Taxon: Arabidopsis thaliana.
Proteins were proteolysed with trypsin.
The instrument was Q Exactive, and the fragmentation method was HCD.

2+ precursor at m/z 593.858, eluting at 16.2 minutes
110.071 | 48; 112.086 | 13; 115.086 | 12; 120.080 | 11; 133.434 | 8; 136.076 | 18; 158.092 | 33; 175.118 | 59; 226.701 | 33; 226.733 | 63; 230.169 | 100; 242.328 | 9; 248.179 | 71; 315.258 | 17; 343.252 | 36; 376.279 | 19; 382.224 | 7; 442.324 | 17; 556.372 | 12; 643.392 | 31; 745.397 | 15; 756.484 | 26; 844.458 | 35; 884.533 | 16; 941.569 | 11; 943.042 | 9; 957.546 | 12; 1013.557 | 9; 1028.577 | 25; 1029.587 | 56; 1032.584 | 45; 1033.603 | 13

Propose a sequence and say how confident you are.
1) (+229.16)-LVNSLQGAR [confident, 99%]

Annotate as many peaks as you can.
112.09 = imm(R-NH3) | 158.09 = y_1-NH3 | 175.12 = y_1 | 230.17 = whole tag | 315.26 = a_1 | 343.25 = b_1 | 442.32 = b_2 | 556.37 = b_3 | 643.39 = b_4 | 745.40 = y_7 | 756.48 = b_5 | 844.46 = y_8 | 884.53 = b_6 | 941.57 = b_7